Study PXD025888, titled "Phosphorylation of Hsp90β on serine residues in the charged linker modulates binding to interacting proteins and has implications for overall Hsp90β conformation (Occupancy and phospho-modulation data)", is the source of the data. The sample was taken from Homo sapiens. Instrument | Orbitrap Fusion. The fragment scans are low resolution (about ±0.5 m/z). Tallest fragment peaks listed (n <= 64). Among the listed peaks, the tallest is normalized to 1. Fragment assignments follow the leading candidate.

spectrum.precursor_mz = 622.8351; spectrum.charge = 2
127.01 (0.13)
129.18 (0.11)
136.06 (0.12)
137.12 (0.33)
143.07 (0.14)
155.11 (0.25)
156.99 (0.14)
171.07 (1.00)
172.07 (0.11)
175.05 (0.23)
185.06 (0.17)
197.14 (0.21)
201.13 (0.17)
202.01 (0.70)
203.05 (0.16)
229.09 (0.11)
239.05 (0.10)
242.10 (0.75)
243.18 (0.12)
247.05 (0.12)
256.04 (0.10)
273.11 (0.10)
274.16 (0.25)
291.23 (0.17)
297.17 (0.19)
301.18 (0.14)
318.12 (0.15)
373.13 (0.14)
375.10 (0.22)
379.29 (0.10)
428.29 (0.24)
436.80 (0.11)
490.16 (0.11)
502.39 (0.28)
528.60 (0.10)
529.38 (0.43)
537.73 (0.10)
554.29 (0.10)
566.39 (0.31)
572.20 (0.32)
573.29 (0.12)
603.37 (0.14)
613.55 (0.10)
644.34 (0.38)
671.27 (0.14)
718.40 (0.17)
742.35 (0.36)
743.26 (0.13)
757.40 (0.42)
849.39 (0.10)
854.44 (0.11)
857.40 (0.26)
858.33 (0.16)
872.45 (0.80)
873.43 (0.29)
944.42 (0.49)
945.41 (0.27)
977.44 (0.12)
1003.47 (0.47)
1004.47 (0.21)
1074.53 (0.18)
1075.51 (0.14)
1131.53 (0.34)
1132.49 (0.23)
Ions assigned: [(155.11, "y_1"), (291.23, "y_2"), (428.29, "y_3"), (529.38, "y_4"), (644.34, "y_5"), (757.40, "y_6"), (379.29, "y_6^2"), (872.45, "y_7"), (436.80, "y_7^2"), (1003.47, "y_8"), (502.39, "y_8^2"), (1074.53, "y_9"), (537.73, "y_9^2"), (1131.53, "y_10"), (566.39, "y_10^2"), (171.07, "b_2"), (242.10, "b_3"), (373.13, "b_4"), (137.12, "y_1-H2O"), (273.11, "y_2-H2O"), (274.16, "y_2-NH3"), (854.44, "y_7-H2O"), (143.07, "a_2"), (873.43, "y_7 isotope"), (1004.47, "y_8 isotope"), (1075.51, "y_9 isotope"), (1132.49, "y_10 isotope")]
Matches:
* LGAMDIDTHK[+8.0142]K[+8.0142] | 99%
Chemical formula: C40[13C]12H89N11[15N]4O17S | Precursor error: -0.7 ppm | Intensity explained: 55% | Precursor neutral mass: 1243.656 Da | Order not fixed by the main ion series: none